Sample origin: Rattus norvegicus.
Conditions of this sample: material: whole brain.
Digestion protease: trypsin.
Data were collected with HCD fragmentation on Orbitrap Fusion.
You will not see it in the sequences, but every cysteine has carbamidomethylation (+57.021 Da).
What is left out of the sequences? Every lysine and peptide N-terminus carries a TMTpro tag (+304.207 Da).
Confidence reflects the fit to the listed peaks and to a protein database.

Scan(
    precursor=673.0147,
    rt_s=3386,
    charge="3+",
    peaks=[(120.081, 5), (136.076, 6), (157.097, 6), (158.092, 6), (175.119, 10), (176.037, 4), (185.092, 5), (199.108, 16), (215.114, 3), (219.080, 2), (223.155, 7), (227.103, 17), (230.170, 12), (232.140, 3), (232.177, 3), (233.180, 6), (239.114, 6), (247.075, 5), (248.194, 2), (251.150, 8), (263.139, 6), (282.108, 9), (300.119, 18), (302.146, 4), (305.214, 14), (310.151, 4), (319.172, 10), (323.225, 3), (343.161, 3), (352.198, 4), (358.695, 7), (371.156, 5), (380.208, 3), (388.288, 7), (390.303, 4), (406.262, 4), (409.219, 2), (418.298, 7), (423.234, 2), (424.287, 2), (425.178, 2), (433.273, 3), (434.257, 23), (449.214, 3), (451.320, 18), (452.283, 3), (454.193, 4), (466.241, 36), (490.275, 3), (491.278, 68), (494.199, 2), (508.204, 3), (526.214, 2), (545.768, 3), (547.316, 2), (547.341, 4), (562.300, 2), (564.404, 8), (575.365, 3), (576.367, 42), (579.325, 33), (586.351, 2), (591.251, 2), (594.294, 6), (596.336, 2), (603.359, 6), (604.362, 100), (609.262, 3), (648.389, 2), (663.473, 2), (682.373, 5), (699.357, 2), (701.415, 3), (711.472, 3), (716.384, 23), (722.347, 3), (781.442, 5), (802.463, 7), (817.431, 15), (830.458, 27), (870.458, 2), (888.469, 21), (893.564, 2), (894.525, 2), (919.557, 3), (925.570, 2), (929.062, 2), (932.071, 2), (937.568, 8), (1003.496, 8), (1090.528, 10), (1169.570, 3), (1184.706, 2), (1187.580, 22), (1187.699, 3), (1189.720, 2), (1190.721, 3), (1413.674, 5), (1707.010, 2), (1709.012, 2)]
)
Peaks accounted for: 604.36 (b3) | 491.28 (b2) | 576.37 (a3) | 466.24 (y4) | 579.33 (y5) | 830.46 (b5) | 716.38 (y6) | 434.26 (b1) | 1187.58 (y11) | 888.47 (y8) | 300.12 (int. PSD) | 227.10 (int. PE) | 199.11 (int. PE-28) | 817.43 (y7) | 305.21 (whole tag) | 1090.53 (y10) | 175.12 (y1) | 319.17 (y3) | 282.11 (int. PSD-18) | 251.15 (int. HL) | 1003.50 (y9) | 358.70 (y6^2+) | 802.46 (a5) | 223.16 (int. HL-28) | 239.11 (int. TH) | 594.29 (y11^2+) | 158.09 (y1-17) | 157.10 (int. PS-28) | 371.16 (int. PSDA) | 120.08 (imm(F)) | 1413.67 (y13) | 185.09 (int. PS) | 302.15 (y3-17) | 406.26 (a1) | 352.20 (int. THL) | 310.15 (int. ATH) | 545.77 (y10^2+) | 609.26 (int. PSDATH) | 1169.57 (y11-18) | 232.14 (y2) | 701.42 (b4) | 449.21 (y4-17) | 215.11 (y2-17) | 409.22 (y7^2+) | 699.36 (y6-17) | 423.23 (int. ATHL) | 586.35 (b3-18) | 870.46 (y8-18) | 562.30 (y5-17) | 526.21 (int. PEPSD) | 425.18 (int. DATH)
Peptide matches:
  EGLPEPSDATHLFSGR (0.99)
Mods: only the fixed ones; Formula: C82[13C]7H138N22[15N]2O29; Calculated monoisotopic mass: 2016.0237 Da; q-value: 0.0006; Species: Rattus norvegicus; Neutral mass: 2016.022 Da; Stretches of unproven order: none